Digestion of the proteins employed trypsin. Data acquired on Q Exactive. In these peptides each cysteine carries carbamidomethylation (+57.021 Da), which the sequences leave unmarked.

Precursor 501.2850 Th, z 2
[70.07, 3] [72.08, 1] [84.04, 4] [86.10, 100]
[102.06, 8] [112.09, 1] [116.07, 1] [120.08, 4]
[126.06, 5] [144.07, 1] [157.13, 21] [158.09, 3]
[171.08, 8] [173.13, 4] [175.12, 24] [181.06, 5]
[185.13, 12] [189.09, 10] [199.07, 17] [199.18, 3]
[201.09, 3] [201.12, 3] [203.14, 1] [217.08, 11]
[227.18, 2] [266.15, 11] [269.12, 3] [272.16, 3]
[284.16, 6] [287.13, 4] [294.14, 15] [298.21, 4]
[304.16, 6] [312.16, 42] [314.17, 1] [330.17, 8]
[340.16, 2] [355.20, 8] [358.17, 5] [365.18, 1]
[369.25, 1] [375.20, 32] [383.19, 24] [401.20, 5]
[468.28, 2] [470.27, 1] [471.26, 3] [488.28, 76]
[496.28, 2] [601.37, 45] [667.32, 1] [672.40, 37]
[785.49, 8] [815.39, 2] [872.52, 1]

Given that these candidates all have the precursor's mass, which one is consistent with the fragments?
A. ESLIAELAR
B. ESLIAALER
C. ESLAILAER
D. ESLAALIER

C, that is, ESLAILAER. Compare the matched b and y ions: 7 for A, 8 for B, 11 for C and 9 for D.

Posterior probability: 0.99
Annotated peaks: 86.10 -> imm L/I, 488.28 -> y4, 601.37 -> y5, 312.16 -> b3-H2O, 672.40 -> y6, 375.20 -> y3, 175.12 -> y1, 383.19 -> b4-H2O, 157.13 -> internal LA-CO, 199.07 -> b2-H2O, 185.13 -> internal LA, 217.08 -> b2, 189.09 -> a2, 330.17 -> b3, 102.06 -> a1, 785.49 -> y7, 304.16 -> y2, 358.17 -> y3-NH3, 401.20 -> b4, 173.13 -> internal SL-CO, 298.21 -> internal LAI, 84.04 -> imm E-H2O, 287.13 -> y2-NH3, 201.12 -> internal SL, 471.26 -> y4-NH3, 272.16 -> internal SLA, 199.18 -> internal IL-CO, 158.09 -> y1-NH3, 201.09 -> internal AE, 496.28 -> b5-H2O, 227.18 -> internal IL, 314.17 -> internal LAE, 872.52 -> y8, 112.09 -> imm R-NH3, 470.27 -> y4-H2O, 369.25 -> internal AILA